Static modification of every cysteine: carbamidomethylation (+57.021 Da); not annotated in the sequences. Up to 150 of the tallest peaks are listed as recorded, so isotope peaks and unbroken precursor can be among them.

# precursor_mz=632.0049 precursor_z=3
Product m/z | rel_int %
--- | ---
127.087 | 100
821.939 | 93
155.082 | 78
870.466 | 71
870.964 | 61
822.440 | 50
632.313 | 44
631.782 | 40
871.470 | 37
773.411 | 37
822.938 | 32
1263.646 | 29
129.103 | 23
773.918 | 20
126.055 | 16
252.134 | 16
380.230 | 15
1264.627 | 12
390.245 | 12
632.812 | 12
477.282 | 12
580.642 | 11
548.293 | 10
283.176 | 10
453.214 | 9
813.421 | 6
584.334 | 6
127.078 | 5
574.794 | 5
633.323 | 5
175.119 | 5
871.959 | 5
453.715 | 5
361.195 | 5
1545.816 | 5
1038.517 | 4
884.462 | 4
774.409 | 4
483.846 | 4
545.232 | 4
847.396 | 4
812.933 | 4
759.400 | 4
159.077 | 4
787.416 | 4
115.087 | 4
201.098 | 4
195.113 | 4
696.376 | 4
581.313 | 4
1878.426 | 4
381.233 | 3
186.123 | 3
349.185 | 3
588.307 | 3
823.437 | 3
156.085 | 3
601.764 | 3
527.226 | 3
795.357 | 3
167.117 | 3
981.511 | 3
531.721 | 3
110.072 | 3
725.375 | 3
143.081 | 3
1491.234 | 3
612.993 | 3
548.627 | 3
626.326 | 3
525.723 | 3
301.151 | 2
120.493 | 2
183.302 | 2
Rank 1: GPPPPGKPQGPPPQGDKSR
Probability: 99%
Theoretical neutral mass: 1892.9857 Da | Explained intensity: 74% | Bonds covered: 11 of 18 | Order not fixed by the main ion series: P5-G6, P8-G10, P13-D16, K17-S18
Peak annotations:
mz,ion
175.119,y1
390.245,y3
787.416,y7
884.462,y8
981.511,y9
1263.646,y12
696.376,y13^2
1545.816,y15
773.411,y15^2
821.939,y16^2
548.293,y16^3
870.466,y17^2
580.642,y17^3
612.993,y18^3
155.082,b2
252.134,b3
349.185,b4
574.794,y11-18^2
812.933,y16-18^2
813.421,y16-17^2
127.087,a2
626.326,prec-17^3
167.117,int. PP-28
186.123,int. GK
195.113,int. PP
283.176,int. PGK
301.151,int. GDK
380.230,int. PPGK
477.282,int. PPPGK
156.085,b2 iso1
381.233,int. PPGK iso1
548.627,y16^3 iso1
773.918,y15^2 iso1
822.440,y16^2 iso1
822.938,y16^2 iso2
823.437,y16^2 iso3
870.964,y17^2 iso1
871.470,y17^2 iso2

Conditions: Taxon: Homo sapiens. Sample conditions: material: ejaculated spermatozoa. Fragmentation used: HCD.